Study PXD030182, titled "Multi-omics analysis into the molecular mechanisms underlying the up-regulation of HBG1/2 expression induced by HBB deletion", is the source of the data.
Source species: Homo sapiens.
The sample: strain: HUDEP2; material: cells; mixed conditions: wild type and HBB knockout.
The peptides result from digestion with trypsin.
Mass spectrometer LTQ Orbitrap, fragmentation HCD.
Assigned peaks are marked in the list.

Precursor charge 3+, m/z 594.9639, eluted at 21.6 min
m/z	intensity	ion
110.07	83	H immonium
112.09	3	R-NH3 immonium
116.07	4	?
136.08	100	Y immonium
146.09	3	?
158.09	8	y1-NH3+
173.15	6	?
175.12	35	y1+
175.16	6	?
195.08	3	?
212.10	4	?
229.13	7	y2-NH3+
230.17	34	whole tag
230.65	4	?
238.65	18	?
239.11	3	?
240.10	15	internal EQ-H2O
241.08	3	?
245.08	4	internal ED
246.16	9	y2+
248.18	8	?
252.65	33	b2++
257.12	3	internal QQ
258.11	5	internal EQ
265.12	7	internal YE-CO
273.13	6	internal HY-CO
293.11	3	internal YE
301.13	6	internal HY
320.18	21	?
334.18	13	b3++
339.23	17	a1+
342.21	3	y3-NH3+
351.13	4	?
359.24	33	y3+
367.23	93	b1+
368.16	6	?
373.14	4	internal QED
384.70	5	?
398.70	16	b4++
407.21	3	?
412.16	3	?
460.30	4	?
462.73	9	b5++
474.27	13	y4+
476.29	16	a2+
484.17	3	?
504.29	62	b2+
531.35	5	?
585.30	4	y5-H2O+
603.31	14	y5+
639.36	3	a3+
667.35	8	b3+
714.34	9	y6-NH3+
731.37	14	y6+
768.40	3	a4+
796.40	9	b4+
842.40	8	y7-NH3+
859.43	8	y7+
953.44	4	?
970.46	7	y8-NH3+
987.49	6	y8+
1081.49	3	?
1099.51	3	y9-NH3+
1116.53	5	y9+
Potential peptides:
* [+229.1629]-HHYEQQQEDLAR [firm]
Calculated mass: 1781.8648 Da
Mass error: +2.8 ppm
Bond coverage: 11 of 11
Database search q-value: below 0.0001
Measured neutral mass: 1781.870 Da
Order not fixed by the main ion series: none